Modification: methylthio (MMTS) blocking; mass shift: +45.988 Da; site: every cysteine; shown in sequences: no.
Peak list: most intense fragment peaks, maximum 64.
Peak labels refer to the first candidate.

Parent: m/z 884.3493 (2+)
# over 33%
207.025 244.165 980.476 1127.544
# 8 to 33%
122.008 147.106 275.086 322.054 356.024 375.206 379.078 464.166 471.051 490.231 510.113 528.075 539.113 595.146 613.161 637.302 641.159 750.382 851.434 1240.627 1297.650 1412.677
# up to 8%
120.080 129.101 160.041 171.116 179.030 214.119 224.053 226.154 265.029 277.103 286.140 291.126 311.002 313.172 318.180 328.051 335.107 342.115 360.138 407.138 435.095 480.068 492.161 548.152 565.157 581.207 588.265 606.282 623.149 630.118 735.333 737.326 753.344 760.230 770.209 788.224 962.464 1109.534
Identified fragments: 244.165 [y2], 375.206 [y3], 490.231 [y4], 637.302 [y5], 750.382 [y6], 851.434 [y7], 980.476 [y8], 1127.544 [y9], 1240.627 [y10], 1297.650 [y11], 1412.677 [y12], 207.025 [b2], 356.024 [b3], 471.051 [b4], 528.075 [b5], 641.159 [b6], 788.224 [b7], 129.101 [y1-H2O], 226.154 [y2-H2O], 962.464 [y8-H2O], 1109.534 [y9-H2O], 623.149 [b6-H2O], 770.209 [b7-H2O], 122.008 [a1], 179.030 [a2], 613.161 [a6], 760.230 [a7], 265.029 [internal CD], 286.140 [internal DGL], 318.180 [internal GLF], 322.054 [internal GCD], 120.080 [imm(F)]
Hits:
1) CGCDGLFETLFDMPK [99%]
Modifications: only the fixed ones
Elemental formula: C75H114N16O23S5
Explained intensity: 77%
Bond coverage: 12 of 14
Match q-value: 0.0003
Protein: PHA domain (php-1, G3C8V5)
Protein positions: 79-93
Precursor neutral mass: 1766.684 Da
Stretches of unproven order: C1-G2, P14-K15

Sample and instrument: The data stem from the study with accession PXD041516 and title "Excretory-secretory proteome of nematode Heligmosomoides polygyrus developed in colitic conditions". Organism of origin: Heligmosomoides polygyrus bakeri. Proteins were proteolysed with trypsin. Data acquired on LTQ Orbitrap Elite.